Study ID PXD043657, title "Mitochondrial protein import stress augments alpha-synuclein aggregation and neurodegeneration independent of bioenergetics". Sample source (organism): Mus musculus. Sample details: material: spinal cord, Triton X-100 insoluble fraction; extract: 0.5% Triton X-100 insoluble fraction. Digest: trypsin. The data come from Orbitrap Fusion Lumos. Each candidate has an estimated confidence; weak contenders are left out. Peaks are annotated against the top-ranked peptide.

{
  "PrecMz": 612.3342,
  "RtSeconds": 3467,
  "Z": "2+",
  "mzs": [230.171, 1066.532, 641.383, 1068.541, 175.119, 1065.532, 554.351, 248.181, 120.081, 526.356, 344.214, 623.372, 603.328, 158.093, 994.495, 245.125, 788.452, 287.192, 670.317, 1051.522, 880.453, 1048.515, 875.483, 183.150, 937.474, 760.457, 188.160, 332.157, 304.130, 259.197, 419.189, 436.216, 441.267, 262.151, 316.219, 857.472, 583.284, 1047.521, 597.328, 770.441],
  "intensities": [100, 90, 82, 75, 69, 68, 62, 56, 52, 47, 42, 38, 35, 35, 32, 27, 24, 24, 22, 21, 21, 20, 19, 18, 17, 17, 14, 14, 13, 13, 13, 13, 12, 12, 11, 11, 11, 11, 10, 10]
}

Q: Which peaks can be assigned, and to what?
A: 175.119 (y_1 +R), 262.151 (y_2 +S), 436.216 (y_4 +SS), 583.284 (y_5 +F), 670.317 (y_6 +S), 880.453 (y_8 +PI), 937.474 (y_9 +G), 287.192 (b_1 +[TMT6plex]-G), 344.214 (b_2 +G), 441.267 (b_3 +P), 554.351 (b_4 +I), 641.383 (b_5 +S), 788.452 (b_6 +F), 875.483 (b_7 +S), 158.093 (y_1-NH3), 245.125 (y_2-NH3), 332.157 (y_3-NH3), 419.189 (y_4-NH3), 623.372 (b_5-H2O), 770.441 (b_6-H2O), 857.472 (b_7-H2O), 259.197 (a_1), 316.219 (a_2), 526.356 (a_4), 760.457 (a_6), 603.328 (prec-H2O++), 120.081 (imm F), 230.171 (tag ion)

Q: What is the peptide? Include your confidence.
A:
* [TMT6plex]-GGPISFSSSR	near certain, 99%

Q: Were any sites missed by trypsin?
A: Missed sites: 0.